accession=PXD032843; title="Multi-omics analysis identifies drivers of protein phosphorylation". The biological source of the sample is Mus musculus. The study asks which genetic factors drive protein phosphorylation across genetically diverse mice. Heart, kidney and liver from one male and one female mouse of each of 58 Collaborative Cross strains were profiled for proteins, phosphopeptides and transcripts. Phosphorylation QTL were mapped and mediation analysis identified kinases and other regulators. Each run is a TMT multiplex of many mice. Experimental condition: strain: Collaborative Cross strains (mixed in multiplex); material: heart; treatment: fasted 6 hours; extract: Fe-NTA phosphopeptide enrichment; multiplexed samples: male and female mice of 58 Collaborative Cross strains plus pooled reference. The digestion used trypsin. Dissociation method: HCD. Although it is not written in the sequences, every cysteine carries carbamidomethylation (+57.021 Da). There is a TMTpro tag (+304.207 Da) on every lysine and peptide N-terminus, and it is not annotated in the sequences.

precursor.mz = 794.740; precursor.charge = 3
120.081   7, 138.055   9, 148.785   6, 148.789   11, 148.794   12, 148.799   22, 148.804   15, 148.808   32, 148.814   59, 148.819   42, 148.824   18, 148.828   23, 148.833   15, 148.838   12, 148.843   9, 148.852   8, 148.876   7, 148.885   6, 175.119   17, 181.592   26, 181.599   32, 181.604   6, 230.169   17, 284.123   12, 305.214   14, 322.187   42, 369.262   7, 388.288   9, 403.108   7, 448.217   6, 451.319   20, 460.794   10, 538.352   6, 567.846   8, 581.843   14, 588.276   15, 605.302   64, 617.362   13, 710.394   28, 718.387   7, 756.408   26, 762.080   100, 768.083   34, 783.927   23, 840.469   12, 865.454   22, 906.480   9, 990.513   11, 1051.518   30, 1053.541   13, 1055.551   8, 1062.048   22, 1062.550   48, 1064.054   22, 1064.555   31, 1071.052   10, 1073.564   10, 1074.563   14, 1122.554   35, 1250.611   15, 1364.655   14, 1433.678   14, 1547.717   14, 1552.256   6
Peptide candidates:
1) KNS[Phospho]NGAAGEFLPGEFR | almost certain
Formula: C90[13C]14H163N24[15N]4O33P
Intensity explained: 43%
Backbone bonds with an ion: 10 of 15
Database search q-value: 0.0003
Protein match: Ankyrin repeat domain-containing protein 1 (Ankrd1, Q9CR42)
Location: 14-29
Protein's organism: Mus musculus
Neutral mass: 2381.198 Da
Residues whose order the peaks leave open: N2-S3, G5-A6, G8-E9, P12-E14
Identified fragments:
120.081   7 <imm(F)>, 138.055   9 <?>, 148.785   6 <?>, 148.789   11 <?>, 148.794   12 <?>, 148.799   22 <?>, 148.804   15 <?>, 148.808   32 <?>, 148.814   59 <?>, 148.819   42 <?>, 148.824   18 <?>, 148.828   23 <?>, 148.833   15 <?>, 148.838   12 <?>, 148.843   9 <?>, 148.852   8 <?>, 148.876   7 <?>, 148.885   6 <?>, 175.119   17 <y1>, 181.592   26 <?>, 181.599   32 <?>, 181.604   6 <?>, 230.169   17 <?>, 284.123   12 <internal PGE>, 305.214   14 <intact tag>, 322.187   42 <y2>, 369.262   7 <b1++>, 388.288   9 <?>, 403.108   7 <?>, 448.217   6 <?>, 451.319   20 <?>, 460.794   10 <b3-H3PO4++>, 538.352   6 <?>, 567.846   8 <?>, 581.843   14 <b6-H3PO4++>, 588.276   15 <y5-NH3>, 605.302   64 <y5>, 617.362   13 <b7-H3PO4++>, 710.394   28 <b9-H3PO4++>, 718.387   7 <y6>, 756.408   26 <?>, 762.080   100 <p-H3PO4+++>, 768.083   34 <?>, 783.927   23 <b10-H3PO4++>, 840.469   12 <b11-H3PO4++>, 865.454   22 <y7>, 906.480   9 <?>, 990.513   11 <?>, 1051.518   30 <y9>, 1053.541   13 <?>, 1055.551   8 <?>, 1062.048   22 <?>, 1062.550   48 <?>, 1064.054   22 <?>, 1064.555   31 <?>, 1071.052   10 <?>, 1073.564   10 <?>, 1074.563   14 <?>, 1122.554   35 <y10>, 1250.611   15 <y12>, 1364.655   14 <y13>, 1433.678   14 <y14-H3PO4>, 1547.717   14 <y15-H3PO4>, 1552.256   6 <?>